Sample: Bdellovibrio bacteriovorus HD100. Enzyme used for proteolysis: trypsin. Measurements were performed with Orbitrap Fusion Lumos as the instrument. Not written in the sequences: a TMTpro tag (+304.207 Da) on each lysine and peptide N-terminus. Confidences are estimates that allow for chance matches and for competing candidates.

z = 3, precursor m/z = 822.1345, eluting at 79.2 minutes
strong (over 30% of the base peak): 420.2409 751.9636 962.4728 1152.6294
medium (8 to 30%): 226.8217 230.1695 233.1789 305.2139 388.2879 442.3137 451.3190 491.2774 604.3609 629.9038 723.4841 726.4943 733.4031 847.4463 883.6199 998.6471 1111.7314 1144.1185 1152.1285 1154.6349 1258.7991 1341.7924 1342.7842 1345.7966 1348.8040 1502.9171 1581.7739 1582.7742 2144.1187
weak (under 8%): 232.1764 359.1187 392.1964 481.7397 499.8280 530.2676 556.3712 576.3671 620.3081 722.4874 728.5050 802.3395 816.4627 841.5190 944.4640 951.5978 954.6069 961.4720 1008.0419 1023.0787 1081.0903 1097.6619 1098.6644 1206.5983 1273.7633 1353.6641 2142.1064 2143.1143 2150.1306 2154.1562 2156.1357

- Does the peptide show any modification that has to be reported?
  No, none to report.

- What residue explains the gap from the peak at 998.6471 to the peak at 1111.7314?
  The observed gap, 113.0843, agrees with the residue mass of leucine or isoleucine (L/I), 113.0841.

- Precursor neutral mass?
  2463.382 Da = 3 × (m/z − 1.00728).

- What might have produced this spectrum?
  DALENDPFFLDKK
Posterior probability: 0.99

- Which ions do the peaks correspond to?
  y1 451.32, y2 883.62, y2(2+) 442.31, y3 998.65, y3(2+) 499.83, y4 1111.73, y4(2+) 556.37, y5 1258.80, y5(2+) 629.90, y7 1502.92, y7(2+) 751.96, y12(2+) 1023.08, b1 420.24, b2 491.28, b3 604.36, b4 733.40, b5 847.45, b6 962.47, b8 1206.60, b9 1353.66, b11 1581.77, b6-H2O 944.46, a3 576.37, prec-NH3(3+) 816.46, int(END) 359.12, int(PFF) 392.20, int(PFFLD) 620.31, tag ion 305.21, b11 13C 1582.77

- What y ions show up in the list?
  y1, y2, y3, y4, y5, y7 and y12.

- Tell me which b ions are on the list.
  b1, b2, b3, b4, b5, b6, b8, b9 and b11.